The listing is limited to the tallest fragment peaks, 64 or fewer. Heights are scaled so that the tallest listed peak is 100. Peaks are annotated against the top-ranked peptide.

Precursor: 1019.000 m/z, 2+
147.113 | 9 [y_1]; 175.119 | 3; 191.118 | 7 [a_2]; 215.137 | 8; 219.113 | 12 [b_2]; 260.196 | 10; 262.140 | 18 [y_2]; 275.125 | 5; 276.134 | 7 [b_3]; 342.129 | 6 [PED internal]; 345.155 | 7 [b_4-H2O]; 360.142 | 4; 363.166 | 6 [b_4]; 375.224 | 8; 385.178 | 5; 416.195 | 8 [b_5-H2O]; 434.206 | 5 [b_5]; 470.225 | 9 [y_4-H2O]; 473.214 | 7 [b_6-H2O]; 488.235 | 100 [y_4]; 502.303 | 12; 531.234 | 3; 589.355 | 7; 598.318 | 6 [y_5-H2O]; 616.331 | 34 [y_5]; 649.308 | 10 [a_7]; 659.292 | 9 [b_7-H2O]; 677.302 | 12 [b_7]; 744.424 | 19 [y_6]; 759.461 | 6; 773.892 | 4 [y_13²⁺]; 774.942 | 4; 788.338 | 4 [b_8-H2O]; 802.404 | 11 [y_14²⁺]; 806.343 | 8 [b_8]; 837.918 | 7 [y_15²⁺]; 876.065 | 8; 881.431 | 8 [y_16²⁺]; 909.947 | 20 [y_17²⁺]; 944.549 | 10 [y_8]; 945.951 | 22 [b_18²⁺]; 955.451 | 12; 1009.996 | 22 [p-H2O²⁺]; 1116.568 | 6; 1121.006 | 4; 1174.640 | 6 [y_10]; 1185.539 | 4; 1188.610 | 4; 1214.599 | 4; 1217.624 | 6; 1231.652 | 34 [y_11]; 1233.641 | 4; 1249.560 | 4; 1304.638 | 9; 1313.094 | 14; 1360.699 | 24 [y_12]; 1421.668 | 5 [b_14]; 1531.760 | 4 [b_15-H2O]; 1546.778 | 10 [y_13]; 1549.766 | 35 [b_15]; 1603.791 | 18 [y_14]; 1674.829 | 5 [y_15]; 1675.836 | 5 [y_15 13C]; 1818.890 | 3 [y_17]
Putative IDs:
  FAGSAGWEGTESLKKPEDK: 0.99
Modifications: none
Formula: C90H137N23O31
Theoretical neutral mass: 2035.9851 Da
Share of listed intensity explained: 78%
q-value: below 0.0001
Measured neutral mass: 2035.985 Da
Residues whose order the peaks leave open: F1-A2, T10-E11, S12-L13, P16-E17

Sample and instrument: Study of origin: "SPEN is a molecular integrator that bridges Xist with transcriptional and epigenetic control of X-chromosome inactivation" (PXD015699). In terms of species, the sample is from Mus musculus. The protease here was trypsin. Instrument and fragmentation method: Q Exactive HF-X, HCD.